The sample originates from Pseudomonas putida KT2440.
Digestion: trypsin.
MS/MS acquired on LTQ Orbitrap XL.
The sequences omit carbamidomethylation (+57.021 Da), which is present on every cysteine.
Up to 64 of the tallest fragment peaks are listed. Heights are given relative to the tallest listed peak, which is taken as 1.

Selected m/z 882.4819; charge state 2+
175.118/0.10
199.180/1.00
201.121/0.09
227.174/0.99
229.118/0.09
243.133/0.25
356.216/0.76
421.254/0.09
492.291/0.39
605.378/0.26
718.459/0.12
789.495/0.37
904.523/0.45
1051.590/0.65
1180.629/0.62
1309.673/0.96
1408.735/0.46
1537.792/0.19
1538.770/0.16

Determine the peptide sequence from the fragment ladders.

Precursor record: m/z 882.4819 | charge 2+ | neutral mass 1762.949 Da.

We read the y series from the C-terminus, starting from water plus a proton (19.018):
y1 175.118: +156.100 = R
y3 421.254: +246.136 = a gap (could be F + V, in either order)
y4 492.291: +71.037 = A
y5 605.378: +113.087 = L/I
y6 718.459: +113.081 = L/I
y7 789.495: +71.036 = A
y8 904.523: +115.028 = D
y9 1051.590: +147.067 = F
y10 1180.629: +129.039 = E
y11 1309.673: +129.044 = E
y12 1408.735: +99.062 = V
y13 1537.792: +129.057 = E
From the last y ion to the whole peptide (MH+): 226.16 = tentatively L/I + L/I

From the N-terminus, the b series, with one proton (1.007) as its origin:
b2 227.174: +226.167 = tentatively L/I + L/I
b3 356.216: +129.042 = E

Putting the steps together: [gap 226.167]EVEEFDALLA[gap 246.136]R. This is not a full sequence. L is written for L/I.

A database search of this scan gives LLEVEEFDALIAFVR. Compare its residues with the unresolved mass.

Gap 226.167 -> LL (226.168)
Gap 246.136 -> FV (246.137)
The whole peptide comes to 1762.951 Da, against 1762.949 measured.

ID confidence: high, 99%
Marked peaks: 175.118 (y1+), 421.254 (y3+), 492.291 (y4+), 605.378 (y5+), 718.459 (y6+), 789.495 (y7+), 904.523 (y8+), 1051.590 (y9+), 1180.629 (y10+), 1309.673 (y11+), 1408.735 (y12+), 1537.792 (y13+), 227.174 (b2+), 356.216 (b3+), 199.180 (a2+), 201.121 (internal EV-CO), 229.118 (internal EV), 243.133 (internal LE)